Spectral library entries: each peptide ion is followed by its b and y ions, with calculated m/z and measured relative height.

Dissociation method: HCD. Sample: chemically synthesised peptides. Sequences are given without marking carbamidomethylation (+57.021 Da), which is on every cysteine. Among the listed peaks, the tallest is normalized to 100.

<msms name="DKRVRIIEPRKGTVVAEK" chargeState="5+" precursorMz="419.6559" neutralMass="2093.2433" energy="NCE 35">
<mz>147.113 174.100 223.634 244.129 273.168 276.155 328.204 337.542 347.193 362.221 384.746 400.230 416.250 421.926 441.288 446.261 464.625 483.632 505.809 517.314 545.329 550.337 583.360 607.039 632.386</mz>
<RelativeIntensity>64 3 9 1 1 28 9 1 95 17 3 1 1 2 7 42 7 7 100 27 6 34 5 2 1</RelativeIntensity>
<ion>"y1" "y3++" "y4++" "b2" "y5++" "y2" "b5++" "b8+++" "y3" "y10+++" "b6++" "b3" "y8++" "b10+++" "b7++" "y4" "b11+++" "b12+++" "b8++" "b13+++" "y5" "b14+++" "b15+++" "b16+++" "b10++"</ion>
</msms>

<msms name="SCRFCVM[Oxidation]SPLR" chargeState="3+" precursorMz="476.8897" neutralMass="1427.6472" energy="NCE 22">
<mz>175.119 193.132 236.648 248.070 276.123 288.203 310.165 356.139 359.699 385.256 404.171 405.673 439.715 472.288 479.191 513.249 522.707 551.240 571.233 591.300 619.323 627.775 671.315 711.270 718.392 810.339 878.422 957.374 1044.406</mz>
<RelativeIntensity>5 5 5 6 1 2 15 36 8 40 7 34 4 100 37 4 9 7 1 37 71 1 15 28 14 21 2 2 1</RelativeIntensity>
<ion>"y1" "y3++" "y4++" "b2" "b4++" "y2" "y5++" "b5++" "y6++" "y3" "b3" "b6++" "y7++" "y4" "b7++" "y8++" "b8++" "b4" "b9++" "y9++" "y5" "b10++" "y10++" "b5" "y6" "b6" "y7" "b7" "b8"</ion>
</msms>

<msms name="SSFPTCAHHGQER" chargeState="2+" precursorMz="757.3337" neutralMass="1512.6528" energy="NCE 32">
<mz>175.071 175.119 489.242 497.717 548.241 596.767 626.300 670.302 713.818 763.359 834.397 888.367 994.427 1095.475 1192.528</mz>
<RelativeIntensity>2 9 24 8 7 100 24 34 3 16 14 3 10 12 33</RelativeIntensity>
<ion>"b2" "y1" "y4" "y8++" "y9++" "y10++" "y5" "y11++" "y12++" "y6" "y7" "b8" "y8" "y9" "y10"</ion>
</msms>

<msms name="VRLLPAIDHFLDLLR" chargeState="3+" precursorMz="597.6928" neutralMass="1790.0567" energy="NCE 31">
<mz>175.119 241.676 256.177 288.203 290.202 325.721 369.261 382.263 388.737 401.287 439.777 457.266 482.345 508.306 514.780 516.314 571.322 581.840 606.840 629.398 638.382 650.435 655.367 695.896 711.909 752.438 763.519 768.451 776.466 808.980 878.546 913.525 1015.605 1028.552 1141.636 1212.674 1309.726</mz>
<RelativeIntensity>33 1 6 4 11 5 2 3 1 49 5 93 24 100 29 31 6 36 1 71 8 35 12 29 2 6 13 3 57 2 62 11 3 11 1 1 1</RelativeIntensity>
<ion>"y1" "b4++" "b2" "y2" "b5++" "b6++" "b3" "b7++" "y6++" "y3" "b8++" "y7++" "b4" "b9++" "y8++" "y4" "y9++" "b10++" "y10++" "y5" "b11++" "b6" "y11++" "b12++" "y12++" "b13++" "b7" "y13++" "y6" "b14++" "b8" "y7" "b9" "y8" "y9" "y10" "y11"</ion>
</msms>

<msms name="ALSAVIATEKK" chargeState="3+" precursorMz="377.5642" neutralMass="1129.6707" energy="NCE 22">
<mz>138.108 147.113 185.128 253.153 272.160 275.208 288.671 343.198 345.213 394.747 404.250 430.266 442.266 473.782 492.790 505.298 530.324 555.350 576.335 626.387 689.419 788.488 859.525 946.557</mz>
<RelativeIntensity>1 2 20 1 2 7 1 1 4 19 1 8 3 100 1 9 12 1 25 1 23 8 1 1</RelativeIntensity>
<ion>"y2++" "y1" "b2" "y4++" "b3" "y2" "y5++" "b4" "y6++" "y7++" "y3" "y8++" "b5" "y9++" "b10++" "y4" "y10++" "b6" "y5" "b7" "y6" "y7" "y8" "y9"</ion>
</msms>

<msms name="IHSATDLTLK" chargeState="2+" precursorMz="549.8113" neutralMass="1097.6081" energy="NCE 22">
<mz>147.113 251.150 260.197 295.181 338.182 361.245 409.219 474.329 493.269 510.267 589.356 625.294 690.403 738.378 761.440 839.426 848.472 952.510 985.531</mz>
<RelativeIntensity>5 70 2 1 8 2 2 7 65 1 2 5 4 2 9 3 100 3 1</RelativeIntensity>
<ion>"y1" "b2" "y2" "y5++" "b3" "y3" "b4" "y4" "y9++" "b5" "y5" "b6" "y6" "b7" "y7" "b8" "y8" "b9" "y9"</ion>
</msms>

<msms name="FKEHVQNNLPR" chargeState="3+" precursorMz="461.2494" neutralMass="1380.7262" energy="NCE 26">
<mz>175.119 272.172 276.171 307.174 321.174 371.204 385.203 385.256 405.213 420.738 442.225 489.267 499.246 499.299 542.272 553.789 555.788 613.342 617.836 641.341 741.400 840.469 997.485</mz>
<RelativeIntensity>29 100 10 16 13 29 29 39 7 11 19 25 36 37 46 91 13 91 96 10 37 19 8</RelativeIntensity>
<ion>"y1" "y2" "b2" "y5++" "b5++" "y6++" "b6++" "y3" "b3" "y7++" "b7++" "y8++" "b8++" "y4" "b4" "y9++" "b9++" "y5" "y10++" "b5" "y6" "y7" "b8"</ion>
</msms>

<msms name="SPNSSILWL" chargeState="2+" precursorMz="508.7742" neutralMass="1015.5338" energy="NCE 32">
<mz>132.102 299.135 318.181 386.167 473.199 586.283 699.367</mz>
<RelativeIntensity>100 22 32 38 43 47 45</RelativeIntensity>
<ion>"y1" "b3" "y2" "b4" "b5" "b6" "b7"</ion>
</msms>

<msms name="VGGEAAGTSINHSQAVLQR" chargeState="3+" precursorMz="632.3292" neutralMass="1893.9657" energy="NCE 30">
<mz>157.097 175.119 214.119 303.178 343.161 414.198 416.262 469.762 485.235 526.783 583.325 586.367 626.841 677.365 705.876 714.426 741.395 776.913 801.458 841.434 869.945 898.456 938.517 1052.560</mz>
<RelativeIntensity>20 15 16 6 19 18 7 6 5 9 6 6 16 16 100 6 81 71 17 8 20 68 10 13</RelativeIntensity>
<ion>"b2" "y1" "b3" "y2" "b4" "b5" "y3" "y8++" "b6" "y9++" "y10++" "y5" "y11++" "y12++" "y13++" "y6" "y14++" "y15++" "y7" "y16++" "y17++" "y18++" "y8" "y9"</ion>
</msms>

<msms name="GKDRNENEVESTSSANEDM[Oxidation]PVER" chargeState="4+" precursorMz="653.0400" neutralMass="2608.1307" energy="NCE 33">
<mz>175.119 186.124 250.645 286.151 301.151 304.162 324.163 381.676 403.230 407.694 446.197 472.215 500.283 521.749 586.271 629.787 647.318 680.310 700.337 723.826 762.345 767.342 802.861 814.380 859.882 891.388 924.404 943.423 981.917 1005.431 1042.491 1076.468 1171.534 1258.566</mz>
<RelativeIntensity>15 2 13 2 1 13 3 1 7 2 1 18 100 13 20 12 22 9 5 5 25 5 5 6 2 10 5 15 1 9 11 1 11 2</RelativeIntensity>
<ion>"y1" "b2" "y4++" "b5++" "b3" "y2" "y5++" "y6++" "y3" "b7++" "y7++" "b8++" "y4" "b9++" "b10++" "b11++" "y5" "b12++" "b6" "b13++" "y6" "b14++" "b15++" "b7" "b16++" "y7" "b17++" "b8" "b18++" "y8" "b9" "y9" "b10" "b11"</ion>
</msms>

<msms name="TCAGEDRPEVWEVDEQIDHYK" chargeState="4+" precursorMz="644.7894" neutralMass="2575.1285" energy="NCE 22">
<mz>147.113 262.086 310.176 333.123 402.206 466.727 524.241 562.262 573.775 648.315 651.283 675.346 686.657 715.804 731.336 748.678 765.338 772.357 803.405 822.852 825.701 845.391 932.447 1047.474</mz>
<RelativeIntensity>2 35 3 8 2 4 3 5 3 2 4 5 6 7 3 28 3 100 4 4 9 4 3 4</RelativeIntensity>
<ion>"y1" "b2" "y2" "b3" "y6++" "y7++" "y8++" "y4" "y9++" "y15+++" "b11++" "y5" "y16+++" "b12++" "y11++" "y18+++" "b13++" "y19+++" "y6" "b14++" "y20+++" "y13++" "y7" "y8"</ion>
</msms>